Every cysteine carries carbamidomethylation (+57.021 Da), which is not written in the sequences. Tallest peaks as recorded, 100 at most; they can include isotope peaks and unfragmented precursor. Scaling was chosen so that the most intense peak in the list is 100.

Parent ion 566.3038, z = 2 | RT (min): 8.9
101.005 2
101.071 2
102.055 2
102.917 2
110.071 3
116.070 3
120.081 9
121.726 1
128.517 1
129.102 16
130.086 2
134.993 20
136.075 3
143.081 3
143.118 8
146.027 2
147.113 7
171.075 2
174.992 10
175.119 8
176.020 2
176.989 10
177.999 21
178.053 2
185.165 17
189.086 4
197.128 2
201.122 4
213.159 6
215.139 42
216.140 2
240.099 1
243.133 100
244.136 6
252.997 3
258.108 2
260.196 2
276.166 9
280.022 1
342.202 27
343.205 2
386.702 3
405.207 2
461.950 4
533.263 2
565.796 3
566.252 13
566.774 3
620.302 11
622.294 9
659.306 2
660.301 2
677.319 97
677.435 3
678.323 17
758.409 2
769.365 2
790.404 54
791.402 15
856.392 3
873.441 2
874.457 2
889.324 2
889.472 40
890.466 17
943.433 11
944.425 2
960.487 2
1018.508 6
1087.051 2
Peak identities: 101.071 imm Q, 102.055 imm E, 175.119 y1, 185.165 int. VI-CO, 213.159 int. VI, 215.139 a2, 216.140 a2 iso1, 240.099 int. QE-H2O, 243.133 b2, 244.136 b2 iso1, 258.108 int. QE, 276.166 y2, 342.202 b3, 343.205 b3 iso1, 386.702 y7-H2O 2+, 405.207 y3, 533.263 y4, 620.302 y5, 659.306 y6-H2O, 677.319 y6, 678.323 y6 iso1, 790.404 y7, 791.402 y7 iso1, 889.472 y8, 1018.508 y9
Top hit: LEVIGSQETR, probability 99%
PTMs: none
Mass error: -0.1 ppm
Share of listed intensity explained: 67%
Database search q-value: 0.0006
Source protein: AP-2 complex subunit mu (apm2, P54672)
Location: 34-43
Protein's organism: Dictyostelium discoideum
Observed mass: 1130.593 Da
Order taken from the database: none
Another precursor seems to contribute: STSSFSCLSR (2+), giving 189.086 b2, 622.294 y5, 769.365 y6, 856.392 y7, 943.433 y8

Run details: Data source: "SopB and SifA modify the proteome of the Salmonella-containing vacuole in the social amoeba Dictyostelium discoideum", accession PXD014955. Organisms in this study: Dictyostelium discoideum and Salmonella enterica subsp. enterica serovar Typhimurium str. 14028S. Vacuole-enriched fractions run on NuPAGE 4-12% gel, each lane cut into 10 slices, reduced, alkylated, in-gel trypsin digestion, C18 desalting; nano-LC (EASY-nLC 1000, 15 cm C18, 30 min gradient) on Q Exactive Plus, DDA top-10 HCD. Digested with trypsin. Dissociation method: HCD.